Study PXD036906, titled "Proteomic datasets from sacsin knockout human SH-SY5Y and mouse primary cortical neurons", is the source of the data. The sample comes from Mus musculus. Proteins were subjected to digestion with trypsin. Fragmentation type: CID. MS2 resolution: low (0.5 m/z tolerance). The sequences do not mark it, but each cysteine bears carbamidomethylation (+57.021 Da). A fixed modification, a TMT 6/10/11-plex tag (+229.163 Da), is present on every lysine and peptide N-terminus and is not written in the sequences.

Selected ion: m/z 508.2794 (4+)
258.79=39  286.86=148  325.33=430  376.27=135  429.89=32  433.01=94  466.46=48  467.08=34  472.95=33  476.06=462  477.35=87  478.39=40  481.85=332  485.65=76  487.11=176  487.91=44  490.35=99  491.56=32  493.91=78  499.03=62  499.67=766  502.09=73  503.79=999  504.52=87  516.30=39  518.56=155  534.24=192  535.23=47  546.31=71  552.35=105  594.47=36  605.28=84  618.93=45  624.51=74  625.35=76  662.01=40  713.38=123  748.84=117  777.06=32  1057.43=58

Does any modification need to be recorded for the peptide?
None to report.

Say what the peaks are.
y1+ +K at 376.27; y2+ +T at 477.35; y3+ +G at 534.24; y4+ +A at 605.28; y7+ +YCE at 1057.43; b3++ +RKD at 429.89; b4++ +D at 487.11; b6+++ +YC at 433.01; b7++ +E at 713.38; b7+++ at 476.06; b8++ +A at 748.84; b8+++ at 499.67; b9+++ +G at 518.56; b10+++ +T at 552.35; y3-H2O+ at 516.30; precursor-H2O++++ at 503.79; y3+ M+1 at 535.23

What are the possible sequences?
RKDDYCEAGTK (prob. 0.99)